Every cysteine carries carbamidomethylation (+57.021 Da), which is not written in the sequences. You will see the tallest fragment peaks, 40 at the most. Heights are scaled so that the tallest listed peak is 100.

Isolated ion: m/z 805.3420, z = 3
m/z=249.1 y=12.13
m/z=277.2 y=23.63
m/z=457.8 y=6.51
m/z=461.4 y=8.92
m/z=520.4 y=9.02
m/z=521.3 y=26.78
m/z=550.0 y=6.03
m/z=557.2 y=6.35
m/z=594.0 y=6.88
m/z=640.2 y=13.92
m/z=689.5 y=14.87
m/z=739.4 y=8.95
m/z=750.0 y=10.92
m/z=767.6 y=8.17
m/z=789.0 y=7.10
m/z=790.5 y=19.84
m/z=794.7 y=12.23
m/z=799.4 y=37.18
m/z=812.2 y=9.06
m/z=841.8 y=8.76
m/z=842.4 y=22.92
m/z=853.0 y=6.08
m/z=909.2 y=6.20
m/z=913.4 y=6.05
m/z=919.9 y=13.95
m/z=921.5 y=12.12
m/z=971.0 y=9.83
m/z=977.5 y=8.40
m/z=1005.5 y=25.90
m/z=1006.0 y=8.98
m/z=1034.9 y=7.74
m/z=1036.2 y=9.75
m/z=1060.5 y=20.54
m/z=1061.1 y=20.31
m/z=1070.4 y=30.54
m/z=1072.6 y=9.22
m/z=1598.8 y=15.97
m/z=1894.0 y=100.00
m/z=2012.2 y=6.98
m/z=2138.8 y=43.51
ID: YLEDPDFYHVSEETDIDNGR
Probability: 90%
Close rivals: nothing close
Modifications: none | Precursor error: -12.6 ppm | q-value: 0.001 | Protein match: CO-methylating acetyl-CoA synthase (cdhC, A0A975B8J2) | Residues: 109-128 | Protein's organism: Desulfonema limicola | Precursor neutral mass: 2413.004 Da
Fragment matches:
  249.1 a2
  277.2 b2
  461.4 y4
  521.3 b4
  557.2 y5-NH3
  640.2 b10^2+
  689.5 y6
  739.4 b12-H2O^2+
  767.6 y13^2+
  790.5 y7
  799.4 parent-H2O^3+
  841.8 y14^2+
  977.5 b16^2+
  1034.9 b17^2+
  1060.5 y18-H2O^2+
  1894.0 y16

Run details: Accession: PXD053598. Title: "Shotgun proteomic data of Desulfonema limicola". Source species: Desulfonema limicola str. Jadebusen. Sample details: strain: Jadebusen; material: cells; extract: whole-cell urea/thiourea lysate, tryptic in-solution digest (shotgun). Proteins were digested with trypsin. Acquisition was done on Bruker Daltonics amaZon series. Low-resolution MS/MS; allow 0.5 m/z on fragment masses.